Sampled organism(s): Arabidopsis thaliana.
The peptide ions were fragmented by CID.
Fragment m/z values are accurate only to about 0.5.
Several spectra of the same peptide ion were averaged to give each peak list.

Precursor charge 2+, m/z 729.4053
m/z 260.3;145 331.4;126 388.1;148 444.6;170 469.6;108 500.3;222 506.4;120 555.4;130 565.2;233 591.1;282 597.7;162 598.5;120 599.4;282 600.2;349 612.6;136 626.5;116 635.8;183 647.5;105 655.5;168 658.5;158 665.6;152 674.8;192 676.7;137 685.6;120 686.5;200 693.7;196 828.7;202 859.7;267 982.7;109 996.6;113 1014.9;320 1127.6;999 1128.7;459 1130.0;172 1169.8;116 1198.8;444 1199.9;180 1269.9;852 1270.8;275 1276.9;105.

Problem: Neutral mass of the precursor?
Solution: 1456.796 Da; that is (m/z − 1.00728) times 2.

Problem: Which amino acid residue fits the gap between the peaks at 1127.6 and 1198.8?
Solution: The gap amounts to 71.2; the matching residue is alanine (A) at residue mass 71.0.

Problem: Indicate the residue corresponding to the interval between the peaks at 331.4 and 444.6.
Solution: Gap 113.2: leucine or isoleucine (L/I), residue mass 113.1.

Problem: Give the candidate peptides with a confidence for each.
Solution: [Dimethyl]-M[Oxidation]NPLVSAASVIAAGL, very strong

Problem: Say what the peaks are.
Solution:
mz,ion
260.3,y3+
331.4,y4+
444.6,y5+
500.3,b4+
599.4,b5+
612.6,y7-H2O+
658.5,a6+
686.5,b6+
828.7,b8+
859.7,y10+
996.6,b10-H2O+
1014.9,b10+
1127.6,b11+
1128.7,b11+ M+1
1198.8,b12+
1199.9,b12+ M+1
1269.9,b13+
1270.8,b13+ M+1

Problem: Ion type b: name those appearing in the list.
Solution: b4, b5, b6, b8, b10, b11, b12 and b13.

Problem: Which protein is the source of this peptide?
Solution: ATP synthase subunit c, chloroplastic (atpH, P56760), residues 1 to 15.

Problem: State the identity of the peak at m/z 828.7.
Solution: The peak at m/z 828.7 belongs to b8+, i.e. the first 8 residues (MNPLVSAA), charge 1+.